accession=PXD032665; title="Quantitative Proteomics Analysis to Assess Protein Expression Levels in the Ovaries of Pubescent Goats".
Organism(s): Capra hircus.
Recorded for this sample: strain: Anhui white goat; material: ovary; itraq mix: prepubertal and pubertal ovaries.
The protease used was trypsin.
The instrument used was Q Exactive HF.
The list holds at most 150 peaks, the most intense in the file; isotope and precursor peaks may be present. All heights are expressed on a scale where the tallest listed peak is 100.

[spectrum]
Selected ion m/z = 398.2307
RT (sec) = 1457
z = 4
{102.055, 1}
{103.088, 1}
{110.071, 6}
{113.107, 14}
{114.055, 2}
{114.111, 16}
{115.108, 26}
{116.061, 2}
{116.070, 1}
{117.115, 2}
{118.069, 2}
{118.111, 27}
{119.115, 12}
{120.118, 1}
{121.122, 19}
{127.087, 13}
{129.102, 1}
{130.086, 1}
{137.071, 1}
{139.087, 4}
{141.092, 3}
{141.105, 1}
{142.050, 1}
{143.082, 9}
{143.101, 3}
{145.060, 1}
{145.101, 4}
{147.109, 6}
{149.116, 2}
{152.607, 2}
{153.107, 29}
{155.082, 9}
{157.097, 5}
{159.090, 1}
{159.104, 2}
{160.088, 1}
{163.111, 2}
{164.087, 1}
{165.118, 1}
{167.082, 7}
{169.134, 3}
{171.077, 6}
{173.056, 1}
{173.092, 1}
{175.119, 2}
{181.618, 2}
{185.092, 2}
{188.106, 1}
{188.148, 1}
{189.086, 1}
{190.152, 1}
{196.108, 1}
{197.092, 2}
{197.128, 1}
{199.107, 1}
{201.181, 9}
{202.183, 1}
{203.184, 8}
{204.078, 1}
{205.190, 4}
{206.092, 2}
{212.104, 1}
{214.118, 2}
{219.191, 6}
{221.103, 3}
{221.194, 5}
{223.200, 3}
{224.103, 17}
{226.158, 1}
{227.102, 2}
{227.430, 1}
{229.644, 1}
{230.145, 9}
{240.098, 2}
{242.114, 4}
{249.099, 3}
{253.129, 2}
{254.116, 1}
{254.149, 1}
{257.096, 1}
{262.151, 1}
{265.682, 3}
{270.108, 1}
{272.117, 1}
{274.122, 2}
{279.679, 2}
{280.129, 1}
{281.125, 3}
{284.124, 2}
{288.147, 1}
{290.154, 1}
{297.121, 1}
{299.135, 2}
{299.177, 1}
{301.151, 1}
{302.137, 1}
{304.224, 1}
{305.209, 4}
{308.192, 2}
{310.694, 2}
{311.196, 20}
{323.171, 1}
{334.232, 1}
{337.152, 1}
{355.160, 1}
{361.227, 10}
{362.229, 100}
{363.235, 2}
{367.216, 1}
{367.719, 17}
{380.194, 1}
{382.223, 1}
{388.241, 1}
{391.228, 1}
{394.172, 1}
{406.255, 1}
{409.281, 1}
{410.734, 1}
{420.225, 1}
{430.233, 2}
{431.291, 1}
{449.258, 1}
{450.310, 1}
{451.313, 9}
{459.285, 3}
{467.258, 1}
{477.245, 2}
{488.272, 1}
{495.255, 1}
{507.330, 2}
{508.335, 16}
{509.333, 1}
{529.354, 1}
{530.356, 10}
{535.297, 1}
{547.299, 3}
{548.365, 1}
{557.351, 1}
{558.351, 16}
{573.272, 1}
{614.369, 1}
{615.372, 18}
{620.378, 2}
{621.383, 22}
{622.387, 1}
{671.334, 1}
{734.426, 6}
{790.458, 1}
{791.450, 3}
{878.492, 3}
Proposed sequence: [iTRAQ8plex]-GPVGPSGP[Oxidation]P[Oxidation]GK[iTRAQ8plex] (confidence 90%)
Formula: C56[13C]14H116N18[15N]2O21; Calculated mass: 1588.9034 Da; Error: -6.1 ppm; Explained intensity: 65%; Bonds covered: 10 of 10; Precursor neutral mass: 1588.894 Da; Order taken from the database: none
Labelled peaks:
451.313 → y1
226.158 → y1++
508.335 → y2
621.383 → y3
311.196 → y3++
734.426 → y4
367.719 → y4++
791.450 → y5
878.492 → y6
488.272 → y7++
362.229 → b1
459.285 → b2
558.351 → b3
615.372 → b4
334.232 → a1
431.291 → a2
530.356 → a3
127.087 → internal-GP-CO
129.102 → internal-VG-CO
143.082 → internal-GP[Oxidation]-CO
145.060 → internal-SG
155.082 → internal-GP
157.097 → internal-VG
167.082 → internal-PS-H2O
169.134 → internal-PV-CO
171.077 → internal-GP[Oxidation]
185.092 → internal-PS
197.128 → internal-PV
199.107 → internal-P[Oxidation]P[Oxidation]-CO
227.102 → internal-P[Oxidation]P[Oxidation]
254.149 → internal-PVG
284.124 → internal-GP[Oxidation]P[Oxidation]
299.135 → internal-GPSG
355.160 → internal-PSGP[Oxidation]
495.255 → internal-PVGPSG
305.209 → cleaved tag
113.107 → reporter ion
114.111 → reporter ion
115.108 → reporter ion
117.115 → reporter ion
118.111 → reporter ion
119.115 → reporter ion
120.118 → reporter ion
121.122 → reporter ion
363.235 → b1 13C
622.387 → y3 13C